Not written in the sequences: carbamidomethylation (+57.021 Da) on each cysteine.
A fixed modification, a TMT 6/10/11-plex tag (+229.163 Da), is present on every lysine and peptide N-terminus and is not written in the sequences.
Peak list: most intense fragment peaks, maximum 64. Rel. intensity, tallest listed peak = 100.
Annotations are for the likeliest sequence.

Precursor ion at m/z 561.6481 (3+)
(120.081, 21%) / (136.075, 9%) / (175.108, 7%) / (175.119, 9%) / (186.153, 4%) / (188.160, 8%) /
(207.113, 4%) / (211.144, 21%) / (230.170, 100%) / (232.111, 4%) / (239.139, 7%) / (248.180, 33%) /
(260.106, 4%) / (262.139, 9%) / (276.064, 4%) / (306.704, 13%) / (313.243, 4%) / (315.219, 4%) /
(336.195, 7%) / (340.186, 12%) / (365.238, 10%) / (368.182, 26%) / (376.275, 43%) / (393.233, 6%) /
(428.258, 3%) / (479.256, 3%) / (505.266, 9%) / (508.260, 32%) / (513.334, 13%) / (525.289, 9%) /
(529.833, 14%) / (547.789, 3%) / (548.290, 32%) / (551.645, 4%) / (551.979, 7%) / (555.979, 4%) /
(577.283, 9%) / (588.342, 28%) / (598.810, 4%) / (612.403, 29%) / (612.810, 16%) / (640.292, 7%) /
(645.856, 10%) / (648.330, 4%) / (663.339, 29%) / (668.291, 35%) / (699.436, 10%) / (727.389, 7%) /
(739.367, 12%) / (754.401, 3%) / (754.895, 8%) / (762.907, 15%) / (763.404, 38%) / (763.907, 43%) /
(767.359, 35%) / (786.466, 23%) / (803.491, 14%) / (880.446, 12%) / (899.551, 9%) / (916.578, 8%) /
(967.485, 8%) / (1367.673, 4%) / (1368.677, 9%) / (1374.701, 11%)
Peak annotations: 376.275 = y1 +K; 315.219 = y3^2+ +PR; 803.491 = y5 +SS; 916.578 = y6 +I; 588.342 = y8^2+ +CV; 645.856 = y9^2+ +D; 393.233 = b1 +Y; 508.260 = b2 +D; 668.291 = b3 +C; 767.359 = b4 +V; 880.446 = b5 +I; 612.403 = y3-NH3; 306.704 = y3-NH3^2+; 699.436 = y4-NH3; 786.466 = y5-NH3; 899.551 = y6-NH3; 365.238 = a1; 640.292 = a3; 739.367 = a4; 136.075 = imm. Y; 230.170 = intact tag
Leading candidate: YDCVISSPRK
P(correct): 99%
Other contenders: none found
Modified residues: only the fixed ones
Elemental formula: C68[13C]8H125N17[15N]2O21S
Calculated monoisotopic mass: 1681.9227 Da
Mass error: -0.1 ppm
Explained intensity: 48%
Protein: Multifunctional procollagen lysine hydroxylase and glycosyltransferase LH3 (PLOD3, O60568)
Residues: 696-705
Protein's organism: Homo sapiens
Precursor neutral mass: 1681.922 Da
Order not shown by the fragments: P8-R9

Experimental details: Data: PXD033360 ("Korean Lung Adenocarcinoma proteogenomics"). The origin of the sample is Homo sapiens. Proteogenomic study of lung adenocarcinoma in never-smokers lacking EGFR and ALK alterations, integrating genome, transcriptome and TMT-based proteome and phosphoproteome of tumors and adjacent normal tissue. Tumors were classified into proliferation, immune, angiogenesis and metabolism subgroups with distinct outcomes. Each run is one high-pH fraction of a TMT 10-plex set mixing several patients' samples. Recorded for this sample: material: lung tissue; clinical group: never-smoker lung adenocarcinoma without EGFR or ALK alteration; extract: tryptic peptides, high-pH reversed-phase fraction, global proteome; fraction: 5. Digestion of the proteins employed trypsin. Instrument: Q Exactive, HCD.